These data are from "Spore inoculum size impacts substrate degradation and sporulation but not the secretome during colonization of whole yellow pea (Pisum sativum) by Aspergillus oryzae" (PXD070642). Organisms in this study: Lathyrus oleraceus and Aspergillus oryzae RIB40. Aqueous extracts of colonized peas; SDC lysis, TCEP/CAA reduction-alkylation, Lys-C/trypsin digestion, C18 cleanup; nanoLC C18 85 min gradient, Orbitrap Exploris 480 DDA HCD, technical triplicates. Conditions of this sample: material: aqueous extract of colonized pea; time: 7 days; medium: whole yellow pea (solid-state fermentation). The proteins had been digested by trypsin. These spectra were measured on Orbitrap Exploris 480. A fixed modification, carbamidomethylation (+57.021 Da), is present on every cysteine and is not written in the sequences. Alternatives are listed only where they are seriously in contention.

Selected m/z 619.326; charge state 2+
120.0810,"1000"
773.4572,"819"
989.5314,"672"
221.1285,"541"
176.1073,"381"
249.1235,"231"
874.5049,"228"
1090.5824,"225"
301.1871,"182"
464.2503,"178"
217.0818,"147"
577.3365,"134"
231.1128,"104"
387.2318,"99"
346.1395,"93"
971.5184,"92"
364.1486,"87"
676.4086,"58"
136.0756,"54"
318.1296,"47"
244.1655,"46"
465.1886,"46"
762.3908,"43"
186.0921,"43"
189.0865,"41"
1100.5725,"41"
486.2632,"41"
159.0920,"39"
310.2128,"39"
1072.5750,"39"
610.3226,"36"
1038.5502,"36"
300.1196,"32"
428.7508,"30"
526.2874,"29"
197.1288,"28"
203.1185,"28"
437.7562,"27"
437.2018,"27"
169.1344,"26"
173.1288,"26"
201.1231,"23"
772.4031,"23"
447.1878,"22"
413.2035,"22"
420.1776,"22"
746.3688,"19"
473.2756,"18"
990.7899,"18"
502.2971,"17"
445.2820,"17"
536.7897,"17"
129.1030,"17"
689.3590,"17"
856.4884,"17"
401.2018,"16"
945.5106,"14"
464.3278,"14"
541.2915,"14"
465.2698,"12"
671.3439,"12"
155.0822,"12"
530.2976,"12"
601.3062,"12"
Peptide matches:
  FTDTPVLYGPK: 99%
Modified residues: none | Molecular formula: C59H88N12O17 | Calculated monoisotopic mass: 1236.6390 Da | Matched intensity: 85% | Source protein: 1,3-beta-glucanosyltransferase (AO090001000635, Q2UMT1) | Taxon: Aspergillus oryzae | Neutral mass: 1236.637 Da | Residues the ladder does not order: P10-K11
Labelled peaks:
120.0810,"1000" (Imm-F)
773.4572,"819" (y7)
989.5314,"672" (y9)
221.1285,"541" (a2)
176.1073,"381" (none)
249.1235,"231" (b2)
874.5049,"228" (y8)
1090.5824,"225" (y10)
301.1871,"182" (y3)
464.2503,"178" (y4)
217.0818,"147" (TD internal)
577.3365,"134" (y5)
231.1128,"104" (b2-H2O)
387.2318,"99" (y7²⁺)
346.1395,"93" (b3-H2O)
971.5184,"92" (y9-H2O)
364.1486,"87" (b3)
676.4086,"58" (y6)
136.0756,"54" (Imm-Y)
318.1296,"47" (TDT internal)
244.1655,"46" (y2)
465.1886,"46" (none)
762.3908,"43" (none)
186.0921,"43" (none)
189.0865,"41" (TD-CO internal)
1100.5725,"41" (none)
486.2632,"41" (y9-H2O²⁺)
159.0920,"39" (none)
310.2128,"39" (PVL internal)
1072.5750,"39" (y10-H2O)
610.3226,"36" (precursor-H2O²⁺)
1038.5502,"36" (none)
300.1196,"32" (TDT-H2O internal)
428.7508,"30" (y8-H2O²⁺)
526.2874,"29" (none)
197.1288,"28" (PV internal)
203.1185,"28" (none)
437.7562,"27" (y8²⁺)
437.2018,"27" (none)
169.1344,"26" (PV-CO internal)
173.1288,"26" (none)
201.1231,"23" (none)
772.4031,"23" (none)
447.1878,"22" (b4-H2O)
413.2035,"22" (DTPV internal)
420.1776,"22" (none)
746.3688,"19" (none)
473.2756,"18" (PVLY internal)
990.7899,"18" (none)
502.2971,"17" (none)
445.2820,"17" (none)
536.7897,"17" (y10-H2O²⁺)
129.1030,"17" (y1-H2O)
689.3590,"17" (none)
856.4884,"17" (y8-H2O)
401.2018,"16" (none)
945.5106,"14" (none)
464.3278,"14" (none)
541.2915,"14" (none)
465.2698,"12" (none)
671.3439,"12" (none)
155.0822,"12" (GP internal)
530.2976,"12" (PVLYG internal)
601.3062,"12" (none)